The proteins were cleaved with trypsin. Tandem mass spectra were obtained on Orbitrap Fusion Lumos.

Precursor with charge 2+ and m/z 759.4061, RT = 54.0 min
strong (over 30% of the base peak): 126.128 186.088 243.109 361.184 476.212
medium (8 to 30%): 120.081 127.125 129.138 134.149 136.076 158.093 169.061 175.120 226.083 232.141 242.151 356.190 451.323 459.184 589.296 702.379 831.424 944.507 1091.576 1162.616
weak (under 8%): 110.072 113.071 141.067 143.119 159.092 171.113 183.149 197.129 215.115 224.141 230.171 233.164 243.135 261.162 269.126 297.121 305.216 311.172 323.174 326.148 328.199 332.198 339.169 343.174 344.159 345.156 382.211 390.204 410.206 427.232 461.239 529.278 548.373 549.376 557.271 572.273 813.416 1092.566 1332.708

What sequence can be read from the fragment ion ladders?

Precursor at m/z 759.4061 and 2+, hence neutral mass 1516.798 Da.

y-ion series, C-terminus onward, starting at 19.018 (water plus a proton):
y1 175.120: +156.102 = R
y2 232.141: +57.021 = G
y3 361.184: +129.043 = E
y4 476.212: +115.028 = a gap consistent with D
y5 589.296: +113.084 = L/I
y6 702.379: +113.083 = L/I
y7 831.424: +129.045 = E
y8 944.507: +113.083 = L/I
y9 1091.576: +147.069 = F
y10 1162.616: +71.040 = A
What is left from the last y ion to MH+: 355.19 = an open gap

b series from the N-terminal end, starting value H+ (1.007):
b2 186.088: +185.081 = a gap consistent with A + N, or G + Q
b3 243.109: +57.021 = G
b4 356.190: +113.081 = L/I
b5 427.232: +71.042 = A

From these steps alone: <185.081>GLAFLELL<115.028>EGR. Read L as L or I.

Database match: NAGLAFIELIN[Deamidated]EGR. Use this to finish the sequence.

NA accounts for the 185.081 gap (calc. 185.080).
N[Deamidated] accounts for the 115.028 gap (calc. 115.027).
Its calculated mass is 1516.789 Da, and the precursor gives 1516.798.

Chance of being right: 0.99
Peak identities: F immonium (120.08), int GL-CO (143.12), a2 (158.09), b2-NH3 (169.06), int GL (171.11), y1 (175.12), b2 (186.09), a3 (215.12), b3-NH3 (226.08), y2 (232.14), int FI-CO (233.16), int AGL (242.15), b3 (243.11), int IE (243.14), int FI (261.16), a4 (328.20), int LAF (332.20), b4-NH3 (339.17), y3-H2O (343.17), y3-NH3 (344.16), b4 (356.19), y3 (361.18), int FIE (390.20), b5-NH3 (410.21), b5 (427.23), y4-NH3 (459.18), int AFIE (461.24), y4 (476.21), b6-NH3 (557.27), y5-NH3 (572.27), y5 (589.30), y6 (702.38), y7-H2O (813.42), y7 (831.42), y8 (944.51), y9 (1091.58), y10 (1162.62)